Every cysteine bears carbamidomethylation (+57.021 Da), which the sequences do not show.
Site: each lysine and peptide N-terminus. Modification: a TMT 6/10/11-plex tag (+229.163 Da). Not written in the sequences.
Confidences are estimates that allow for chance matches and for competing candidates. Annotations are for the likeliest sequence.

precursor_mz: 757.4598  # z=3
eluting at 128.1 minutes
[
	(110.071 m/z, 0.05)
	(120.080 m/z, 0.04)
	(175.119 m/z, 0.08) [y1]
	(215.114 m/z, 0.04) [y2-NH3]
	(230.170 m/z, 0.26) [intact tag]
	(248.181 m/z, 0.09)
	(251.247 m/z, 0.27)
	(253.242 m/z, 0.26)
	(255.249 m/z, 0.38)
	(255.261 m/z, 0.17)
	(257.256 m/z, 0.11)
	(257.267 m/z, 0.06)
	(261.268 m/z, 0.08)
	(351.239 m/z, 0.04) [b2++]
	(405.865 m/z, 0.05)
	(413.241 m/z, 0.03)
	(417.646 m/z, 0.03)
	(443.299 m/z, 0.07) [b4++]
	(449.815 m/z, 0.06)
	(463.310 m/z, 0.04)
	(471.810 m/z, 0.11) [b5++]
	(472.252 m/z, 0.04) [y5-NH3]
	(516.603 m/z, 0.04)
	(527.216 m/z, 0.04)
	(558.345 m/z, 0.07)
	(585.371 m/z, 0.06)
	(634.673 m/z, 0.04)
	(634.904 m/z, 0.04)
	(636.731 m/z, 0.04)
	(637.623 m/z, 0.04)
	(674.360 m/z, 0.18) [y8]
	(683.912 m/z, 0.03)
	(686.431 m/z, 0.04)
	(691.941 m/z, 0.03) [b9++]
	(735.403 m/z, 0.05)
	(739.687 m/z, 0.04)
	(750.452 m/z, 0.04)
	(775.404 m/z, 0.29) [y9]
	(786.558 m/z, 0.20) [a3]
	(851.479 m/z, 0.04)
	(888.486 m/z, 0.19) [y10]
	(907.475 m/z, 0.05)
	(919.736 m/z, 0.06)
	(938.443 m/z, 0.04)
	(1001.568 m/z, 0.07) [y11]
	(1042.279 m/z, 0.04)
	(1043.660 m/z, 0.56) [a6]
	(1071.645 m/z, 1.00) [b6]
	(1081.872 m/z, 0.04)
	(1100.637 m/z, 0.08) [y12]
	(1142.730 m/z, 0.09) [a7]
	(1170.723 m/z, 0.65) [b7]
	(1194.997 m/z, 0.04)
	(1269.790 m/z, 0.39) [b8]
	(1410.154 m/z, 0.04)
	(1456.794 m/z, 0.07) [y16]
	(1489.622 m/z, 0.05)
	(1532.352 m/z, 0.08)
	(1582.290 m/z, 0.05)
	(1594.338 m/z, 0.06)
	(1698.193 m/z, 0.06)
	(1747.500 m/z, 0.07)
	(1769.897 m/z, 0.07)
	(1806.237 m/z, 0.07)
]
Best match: KNIAGEVVLITGAGSGIGR
Estimated probability: 99%
Monoisotopic mass: 2269.3524 Da; Bonds covered: 11 of 18; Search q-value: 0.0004; From protein: Short chain dehydrogenase/reductase family 16C, member 5a (A0A3Q2DGL0); Organism: Cyprinodon variegatus

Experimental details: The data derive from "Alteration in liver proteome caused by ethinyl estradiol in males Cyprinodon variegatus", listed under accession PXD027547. The sample analysed here came from Cyprinodon variegatus. enzyme=trypsin. Spectra were acquired on LTQ Orbitrap Elite.